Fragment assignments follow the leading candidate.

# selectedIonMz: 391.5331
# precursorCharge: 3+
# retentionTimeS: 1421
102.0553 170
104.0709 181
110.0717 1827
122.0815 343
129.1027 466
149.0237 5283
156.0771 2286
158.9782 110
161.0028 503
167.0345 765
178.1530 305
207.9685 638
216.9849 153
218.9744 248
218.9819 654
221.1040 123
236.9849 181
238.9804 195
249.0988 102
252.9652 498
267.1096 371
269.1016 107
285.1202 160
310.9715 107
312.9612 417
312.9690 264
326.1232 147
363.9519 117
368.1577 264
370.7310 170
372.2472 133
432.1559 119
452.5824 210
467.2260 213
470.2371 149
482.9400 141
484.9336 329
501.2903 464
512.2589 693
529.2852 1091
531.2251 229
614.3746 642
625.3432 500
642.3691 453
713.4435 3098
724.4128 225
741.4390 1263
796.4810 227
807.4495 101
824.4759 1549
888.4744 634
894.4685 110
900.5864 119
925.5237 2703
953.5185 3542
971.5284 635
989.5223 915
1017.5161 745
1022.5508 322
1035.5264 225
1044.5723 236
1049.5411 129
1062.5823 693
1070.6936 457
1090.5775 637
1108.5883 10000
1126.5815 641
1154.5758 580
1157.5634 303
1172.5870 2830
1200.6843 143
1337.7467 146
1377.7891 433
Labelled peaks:
156.0771	y1 +H
285.1202	y2 +E
432.1559	y3 +M[Oxidation]
531.2251	y4 +V
529.2852	b4
642.3691	b5 +I
741.4390	b6 +V
888.4744	b7 +M[Oxidation]
1017.5161	b8 +E
267.1096	y2-H2O
368.1577	y3-CH4SO
467.2260	y4-CH4SO
512.2589	b4-NH3
625.3432	b5-NH3
724.4128	b6-NH3
824.4759	b7-CH4SO
953.5185	b8-CH4SO
372.2472	a3
501.2903	a4
614.3746	a5
713.4435	a6
989.5223	a8
1172.5870	prec
102.0553	imm(E)
110.0717	imm(H)
Potential peptides:
1. RRSEIVM[Oxidation]EH, probability 0.99
Modifications: oxidation on M7 | Theoretical neutral mass: 1171.5768 Da | Precursor mass error: +0.6 ppm | Matched intensity: 43% | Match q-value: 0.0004 | Protein match: E3 ubiquitin-protein ligase HECTD1 (HECTD1, Q9ULT8) | Organism: Homo sapiens | Measured neutral mass: 1171.577 Da

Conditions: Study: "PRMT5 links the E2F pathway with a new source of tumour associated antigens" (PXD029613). Derived from Homo sapiens. The experiment did not involve protease digestion of the sample. Measurements were performed with Orbitrap Fusion Lumos as the instrument.